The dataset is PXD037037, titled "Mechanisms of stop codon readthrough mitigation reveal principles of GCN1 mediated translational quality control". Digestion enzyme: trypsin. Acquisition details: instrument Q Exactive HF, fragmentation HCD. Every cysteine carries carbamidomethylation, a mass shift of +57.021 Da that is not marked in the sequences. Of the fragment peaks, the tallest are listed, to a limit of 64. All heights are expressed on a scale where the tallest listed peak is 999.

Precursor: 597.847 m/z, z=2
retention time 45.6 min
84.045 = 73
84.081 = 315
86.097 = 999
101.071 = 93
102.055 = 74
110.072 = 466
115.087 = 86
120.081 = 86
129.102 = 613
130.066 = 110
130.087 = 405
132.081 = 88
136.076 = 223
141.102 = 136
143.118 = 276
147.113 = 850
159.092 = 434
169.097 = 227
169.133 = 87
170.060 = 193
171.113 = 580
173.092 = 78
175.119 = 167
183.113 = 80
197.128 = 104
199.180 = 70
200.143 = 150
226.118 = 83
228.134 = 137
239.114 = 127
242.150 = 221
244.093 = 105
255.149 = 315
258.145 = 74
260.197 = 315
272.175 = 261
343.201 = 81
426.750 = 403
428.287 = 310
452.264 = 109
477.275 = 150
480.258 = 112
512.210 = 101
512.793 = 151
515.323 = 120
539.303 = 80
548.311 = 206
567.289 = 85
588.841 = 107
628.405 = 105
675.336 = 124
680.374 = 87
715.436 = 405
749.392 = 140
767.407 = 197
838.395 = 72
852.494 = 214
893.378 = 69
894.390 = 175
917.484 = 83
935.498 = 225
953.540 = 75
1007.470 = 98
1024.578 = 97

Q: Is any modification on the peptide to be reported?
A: Modifications to report: none.

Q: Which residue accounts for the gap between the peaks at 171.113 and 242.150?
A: It works out to 71.037, which fits alanine (A) (residue mass 71.037).

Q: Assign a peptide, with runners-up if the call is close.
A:
1. VAATHSLSPALK | 0.99

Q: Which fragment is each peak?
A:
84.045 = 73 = ?
84.081 = 315 = imm(K-NH3)
86.097 = 999 = imm(L/I)
101.071 = 93 = ?
102.055 = 74 = ?
110.072 = 466 = imm(H)
115.087 = 86 = ?
120.081 = 86 = ?
129.102 = 613 = y1-H2O+
130.066 = 110 = ?
130.087 = 405 = y1-NH3+
132.081 = 88 = ?
136.076 = 223 = ?
141.102 = 136 = int PA-CO
143.118 = 276 = a2+
147.113 = 850 = y1+
159.092 = 434 = ?
169.097 = 227 = int PA
169.133 = 87 = ?
170.060 = 193 = ?
171.113 = 580 = b2+
173.092 = 78 = int AT
175.119 = 167 = ?
183.113 = 80 = ?
197.128 = 104 = ?
199.180 = 70 = ?
200.143 = 150 = ?
226.118 = 83 = ?
228.134 = 137 = ?
239.114 = 127 = int TH
242.150 = 221 = b3+
244.093 = 105 = ?
255.149 = 315 = ?
258.145 = 74 = ?
260.197 = 315 = y2+
272.175 = 261 = ?
343.201 = 81 = b4+
426.750 = 403 = y8++
428.287 = 310 = y4+
452.264 = 109 = a5+
477.275 = 150 = y9++
480.258 = 112 = b5+
512.210 = 101 = ?
512.793 = 151 = y10++
515.323 = 120 = y5+
539.303 = 80 = y11-H2O++
548.311 = 206 = y11++
567.289 = 85 = b6+
588.841 = 107 = precursor-H2O++
628.405 = 105 = y6+
675.336 = 124 = ?
680.374 = 87 = b7+
715.436 = 405 = y7+
749.392 = 140 = b8-H2O+
767.407 = 197 = b8+
838.395 = 72 = ?
852.494 = 214 = y8+
893.378 = 69 = ?
894.390 = 175 = ?
917.484 = 83 = b10-H2O+
935.498 = 225 = b10+
953.540 = 75 = y9+
1007.470 = 98 = ?
1024.578 = 97 = y10+

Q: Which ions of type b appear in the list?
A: b2, b3, b4, b5, b6, b7, b8 and b10.

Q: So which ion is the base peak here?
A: The peak at m/z 86.097 is the ion imm(L/I), which here means the immonium ion of leucine or isoleucine.

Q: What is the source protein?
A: Probable voltage-dependent anion-selective channel (vdac-1, Q21752, Caenorhabditis elegans), residues 245 to 256.

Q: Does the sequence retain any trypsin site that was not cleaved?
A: There are none.